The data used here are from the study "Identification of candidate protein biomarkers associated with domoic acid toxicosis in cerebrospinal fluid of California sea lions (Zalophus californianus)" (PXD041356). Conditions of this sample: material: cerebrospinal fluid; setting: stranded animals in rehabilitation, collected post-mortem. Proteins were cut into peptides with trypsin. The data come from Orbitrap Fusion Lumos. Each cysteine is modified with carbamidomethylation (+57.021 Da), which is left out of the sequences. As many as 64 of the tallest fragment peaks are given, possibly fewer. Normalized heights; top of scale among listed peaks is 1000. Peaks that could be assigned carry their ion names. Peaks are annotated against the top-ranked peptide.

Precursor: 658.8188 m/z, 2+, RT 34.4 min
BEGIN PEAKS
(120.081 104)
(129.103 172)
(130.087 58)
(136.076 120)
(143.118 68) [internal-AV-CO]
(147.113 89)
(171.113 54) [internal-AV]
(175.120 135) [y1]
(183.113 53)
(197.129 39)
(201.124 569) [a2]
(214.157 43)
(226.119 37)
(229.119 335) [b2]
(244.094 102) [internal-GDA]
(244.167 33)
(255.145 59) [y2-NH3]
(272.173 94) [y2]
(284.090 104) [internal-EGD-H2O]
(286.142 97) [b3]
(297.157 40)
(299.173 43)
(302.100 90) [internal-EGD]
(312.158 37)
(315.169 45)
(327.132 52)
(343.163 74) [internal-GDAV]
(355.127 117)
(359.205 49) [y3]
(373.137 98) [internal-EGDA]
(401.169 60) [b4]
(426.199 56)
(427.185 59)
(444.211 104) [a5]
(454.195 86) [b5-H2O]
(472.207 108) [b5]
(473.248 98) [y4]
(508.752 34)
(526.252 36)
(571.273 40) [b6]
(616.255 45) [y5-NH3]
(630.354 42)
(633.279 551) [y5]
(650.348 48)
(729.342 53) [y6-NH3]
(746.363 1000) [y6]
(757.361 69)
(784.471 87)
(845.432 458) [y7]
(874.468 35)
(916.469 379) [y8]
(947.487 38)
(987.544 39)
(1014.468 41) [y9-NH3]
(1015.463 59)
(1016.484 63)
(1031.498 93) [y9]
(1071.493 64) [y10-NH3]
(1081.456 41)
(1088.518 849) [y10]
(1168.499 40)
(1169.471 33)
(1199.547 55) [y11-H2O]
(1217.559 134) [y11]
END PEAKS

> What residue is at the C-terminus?
Arginine (R)

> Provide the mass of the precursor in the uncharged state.
Neutral mass = 2 × (m/z − 1.00728) = 1315.623 Da.

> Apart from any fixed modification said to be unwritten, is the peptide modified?
No, there is none to report.

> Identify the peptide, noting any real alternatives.
VEGDAVICNSPR
Match probability: 99%
Not ruled out: none close

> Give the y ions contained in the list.
y1, y2, y3, y4, y5, y6, y7, y8, y9, y10 and y11.

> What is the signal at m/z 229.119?
The annotation at m/z 229.119 is b2, which stands for the first 2 residues (VE), charge 1+.